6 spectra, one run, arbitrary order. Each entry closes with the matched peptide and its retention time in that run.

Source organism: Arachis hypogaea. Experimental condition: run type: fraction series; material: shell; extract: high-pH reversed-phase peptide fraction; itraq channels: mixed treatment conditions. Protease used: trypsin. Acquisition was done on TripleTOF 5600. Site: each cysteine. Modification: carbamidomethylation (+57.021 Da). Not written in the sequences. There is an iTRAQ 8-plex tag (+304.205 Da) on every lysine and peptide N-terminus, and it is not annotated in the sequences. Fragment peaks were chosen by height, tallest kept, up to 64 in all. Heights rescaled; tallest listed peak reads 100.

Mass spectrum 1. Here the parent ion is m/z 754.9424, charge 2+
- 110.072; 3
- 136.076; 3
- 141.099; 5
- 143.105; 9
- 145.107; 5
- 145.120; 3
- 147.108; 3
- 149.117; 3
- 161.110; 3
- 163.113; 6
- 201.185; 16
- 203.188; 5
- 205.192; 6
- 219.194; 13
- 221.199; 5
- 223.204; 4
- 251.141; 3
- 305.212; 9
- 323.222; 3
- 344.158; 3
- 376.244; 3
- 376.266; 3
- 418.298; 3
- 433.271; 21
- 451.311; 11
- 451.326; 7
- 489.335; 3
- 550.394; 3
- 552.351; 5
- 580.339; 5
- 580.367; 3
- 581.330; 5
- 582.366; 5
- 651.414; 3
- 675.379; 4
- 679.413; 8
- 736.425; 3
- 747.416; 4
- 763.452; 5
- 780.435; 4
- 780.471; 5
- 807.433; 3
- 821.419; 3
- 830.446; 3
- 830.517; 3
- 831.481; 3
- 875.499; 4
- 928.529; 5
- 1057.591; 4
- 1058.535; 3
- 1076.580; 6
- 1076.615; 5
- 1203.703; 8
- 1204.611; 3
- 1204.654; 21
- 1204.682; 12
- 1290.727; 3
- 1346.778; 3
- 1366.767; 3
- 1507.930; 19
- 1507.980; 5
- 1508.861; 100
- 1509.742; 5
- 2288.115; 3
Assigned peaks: 433.271 = b1, 451.311 = y1, 305.212 = cleaved tag, 679.413 = b3, 582.366 = y2, 780.471 = b4, 552.351 = a2, 1076.615 = y6, 580.339 = b2, 651.414 = a3
First choice: QFVTFMK 0.95
RT: 25.1 min

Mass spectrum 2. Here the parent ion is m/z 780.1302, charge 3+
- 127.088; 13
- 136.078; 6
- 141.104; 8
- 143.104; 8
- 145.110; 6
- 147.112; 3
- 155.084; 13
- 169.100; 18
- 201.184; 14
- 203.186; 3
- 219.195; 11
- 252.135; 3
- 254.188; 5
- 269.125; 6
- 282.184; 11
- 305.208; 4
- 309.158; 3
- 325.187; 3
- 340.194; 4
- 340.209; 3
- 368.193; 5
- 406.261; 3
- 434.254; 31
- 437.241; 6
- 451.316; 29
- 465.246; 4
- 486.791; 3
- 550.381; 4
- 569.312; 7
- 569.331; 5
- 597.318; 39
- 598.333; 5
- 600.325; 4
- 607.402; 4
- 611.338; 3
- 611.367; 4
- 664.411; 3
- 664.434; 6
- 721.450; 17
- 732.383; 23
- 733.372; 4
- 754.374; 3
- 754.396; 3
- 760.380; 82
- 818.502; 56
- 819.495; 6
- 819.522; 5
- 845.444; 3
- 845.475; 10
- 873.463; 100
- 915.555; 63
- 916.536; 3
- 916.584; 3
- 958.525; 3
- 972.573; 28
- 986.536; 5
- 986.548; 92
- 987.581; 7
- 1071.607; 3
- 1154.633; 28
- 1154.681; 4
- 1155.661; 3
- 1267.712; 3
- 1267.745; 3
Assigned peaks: 873.463 = b4, 986.548 = b5, 760.380 = b3, 915.555 = y7, 818.502 = y6, 597.318 = b2, 434.254 = b1, 451.316 = y1, 972.573 = y8, 1154.633 = b7, 732.383 = a3, 721.450 = y5, 664.434 = y4, 269.125 = internal PGGG, 368.193 = internal PGGGV, 607.402 = y3, 465.246 = internal PPGGGV, 550.381 = y2, 1267.712 = b8, 252.135 = internal GPP, 406.261 = a1, 486.791 = y8²⁺
First choice: EYYILPAIVGPPGGGVK 0.99
RT: 37.9 min

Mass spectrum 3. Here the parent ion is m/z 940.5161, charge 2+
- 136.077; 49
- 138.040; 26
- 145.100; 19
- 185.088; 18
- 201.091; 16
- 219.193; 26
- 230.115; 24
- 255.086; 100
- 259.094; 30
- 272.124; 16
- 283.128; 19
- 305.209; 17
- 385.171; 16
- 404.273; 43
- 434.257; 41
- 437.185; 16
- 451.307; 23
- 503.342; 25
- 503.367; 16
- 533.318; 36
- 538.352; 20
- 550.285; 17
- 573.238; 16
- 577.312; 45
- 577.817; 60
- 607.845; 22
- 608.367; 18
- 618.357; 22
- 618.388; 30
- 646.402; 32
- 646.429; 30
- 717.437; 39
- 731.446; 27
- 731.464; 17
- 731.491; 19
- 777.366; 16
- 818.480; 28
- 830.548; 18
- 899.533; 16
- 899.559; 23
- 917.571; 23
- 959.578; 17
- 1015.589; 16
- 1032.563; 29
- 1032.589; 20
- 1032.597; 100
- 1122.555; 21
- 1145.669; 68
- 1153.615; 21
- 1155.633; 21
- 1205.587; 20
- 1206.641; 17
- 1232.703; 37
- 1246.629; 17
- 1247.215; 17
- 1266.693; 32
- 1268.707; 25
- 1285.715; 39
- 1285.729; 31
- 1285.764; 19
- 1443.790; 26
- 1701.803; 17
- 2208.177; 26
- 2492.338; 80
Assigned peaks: 1145.669 = b8, 404.273 = b1, 1232.703 = b9, 1285.729 = b10-H2O, 618.388 = b3, 259.094 = y2-H2O, 818.480 = b5, 1443.790 = b12-H2O, 503.342 = b2, 230.115 = internal SAA, 917.571 = b6, 899.559 = b6-H2O, 1032.589 = b7, 731.464 = b4, 272.124 = internal AAE
First choice: VVDLSVDLSAASAAEE 0.99
RT: 49.7 min

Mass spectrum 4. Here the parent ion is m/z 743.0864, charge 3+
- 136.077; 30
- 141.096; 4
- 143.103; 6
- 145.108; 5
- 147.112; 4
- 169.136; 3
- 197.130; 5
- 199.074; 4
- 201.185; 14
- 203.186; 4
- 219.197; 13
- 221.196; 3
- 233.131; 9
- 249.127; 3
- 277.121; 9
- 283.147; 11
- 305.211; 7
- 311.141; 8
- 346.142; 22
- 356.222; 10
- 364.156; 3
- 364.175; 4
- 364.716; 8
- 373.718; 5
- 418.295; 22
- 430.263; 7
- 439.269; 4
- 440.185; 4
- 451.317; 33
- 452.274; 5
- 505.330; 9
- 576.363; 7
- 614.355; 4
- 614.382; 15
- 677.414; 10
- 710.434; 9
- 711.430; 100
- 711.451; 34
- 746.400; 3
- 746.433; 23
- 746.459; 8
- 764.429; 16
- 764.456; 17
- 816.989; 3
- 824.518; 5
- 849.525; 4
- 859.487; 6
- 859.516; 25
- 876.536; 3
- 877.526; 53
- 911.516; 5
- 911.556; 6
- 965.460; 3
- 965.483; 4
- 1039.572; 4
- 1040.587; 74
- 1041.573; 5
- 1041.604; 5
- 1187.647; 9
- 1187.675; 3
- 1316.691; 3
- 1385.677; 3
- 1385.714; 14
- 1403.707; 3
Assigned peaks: 711.430 = y3, 1040.587 = b7, 877.526 = b6, 451.317 = y1, 136.077 = immonium Y, 859.516 = b6-H2O, 746.433 = b5-H2O, 418.295 = b1, 764.456 = b5, 614.382 = y2, 1385.714 = b10-H2O, 283.147 = internal YF-CO, 356.222 = y3²⁺, 677.414 = b4, 277.121 = internal FE, 505.330 = b2, 311.141 = internal YF, 305.211 = cleaved tag, 576.363 = b3, 911.556 = y5, 824.518 = y4, 440.185 = internal YFE, 1316.691 = b9, 1187.675 = b8
First choice: ISATSIYFESLPYK 0.99
RT: 41.4 min

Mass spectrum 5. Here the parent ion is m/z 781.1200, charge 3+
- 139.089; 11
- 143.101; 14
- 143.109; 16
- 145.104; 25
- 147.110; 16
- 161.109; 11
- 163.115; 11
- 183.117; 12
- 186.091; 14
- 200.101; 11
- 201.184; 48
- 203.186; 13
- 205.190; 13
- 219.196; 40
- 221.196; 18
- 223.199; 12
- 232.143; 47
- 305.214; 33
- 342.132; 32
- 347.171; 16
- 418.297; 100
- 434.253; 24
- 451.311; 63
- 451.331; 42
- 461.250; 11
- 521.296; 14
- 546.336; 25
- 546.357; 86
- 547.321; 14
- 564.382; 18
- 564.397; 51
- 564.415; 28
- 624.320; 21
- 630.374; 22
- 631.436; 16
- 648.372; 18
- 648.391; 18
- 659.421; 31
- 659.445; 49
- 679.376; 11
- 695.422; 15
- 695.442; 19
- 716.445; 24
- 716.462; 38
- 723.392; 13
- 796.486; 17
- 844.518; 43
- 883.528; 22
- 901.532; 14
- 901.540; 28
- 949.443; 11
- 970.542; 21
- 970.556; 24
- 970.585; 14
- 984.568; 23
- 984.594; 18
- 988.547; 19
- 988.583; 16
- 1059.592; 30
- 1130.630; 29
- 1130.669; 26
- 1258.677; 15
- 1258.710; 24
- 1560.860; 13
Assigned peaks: 418.297 = b1, 546.357 = b2, 451.311 = y1, 564.397 = y2, 659.445 = b3, 844.518 = b5, 716.462 = b4, 305.214 = cleaved tag, 1059.592 = b8, 1130.630 = b9, 901.540 = b6, 1258.710 = b10, 970.556 = b7-H2O, 984.568 = y6, 883.528 = y5, 695.442 = y3, 796.486 = y4, 988.583 = b7, 631.436 = a3, 200.101 = internal AQ
First choice: IQLGQGSAAQVTSTMLK 0.99
RT: 29.5 min

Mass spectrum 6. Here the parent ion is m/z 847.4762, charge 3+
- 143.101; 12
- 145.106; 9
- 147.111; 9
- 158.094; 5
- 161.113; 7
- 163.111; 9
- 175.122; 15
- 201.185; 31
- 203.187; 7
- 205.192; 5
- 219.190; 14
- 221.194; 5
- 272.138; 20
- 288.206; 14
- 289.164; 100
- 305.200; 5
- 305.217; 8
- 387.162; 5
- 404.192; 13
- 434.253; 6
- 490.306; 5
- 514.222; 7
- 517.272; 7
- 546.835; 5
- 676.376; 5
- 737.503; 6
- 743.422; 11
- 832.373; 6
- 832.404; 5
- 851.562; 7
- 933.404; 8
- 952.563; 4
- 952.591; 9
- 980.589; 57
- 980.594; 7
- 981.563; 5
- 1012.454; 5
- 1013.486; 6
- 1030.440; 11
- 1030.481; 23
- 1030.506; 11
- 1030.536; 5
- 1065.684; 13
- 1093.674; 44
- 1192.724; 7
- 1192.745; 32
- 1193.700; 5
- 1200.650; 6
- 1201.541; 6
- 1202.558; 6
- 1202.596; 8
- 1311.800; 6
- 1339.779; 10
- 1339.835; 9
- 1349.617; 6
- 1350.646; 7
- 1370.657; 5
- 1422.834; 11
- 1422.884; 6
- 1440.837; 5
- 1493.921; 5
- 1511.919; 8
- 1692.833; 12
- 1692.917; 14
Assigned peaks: 289.164 = y2, 1093.674 = b4, 1192.745 = b5, 272.138 = y2-NH3, 175.122 = y1, 1422.834 = b7-H2O, 1339.835 = b6, 952.591 = a3, 305.217 = cleaved tag, 1511.919 = b8, 851.562 = b2, 980.594 = b3, 737.503 = b1, 1493.921 = b8-H2O, 158.094 = y1-NH3, 1012.454 = y9-NH3
First choice: KNEIVFTAPTGEEINNR 0.99
RT: 19.6 min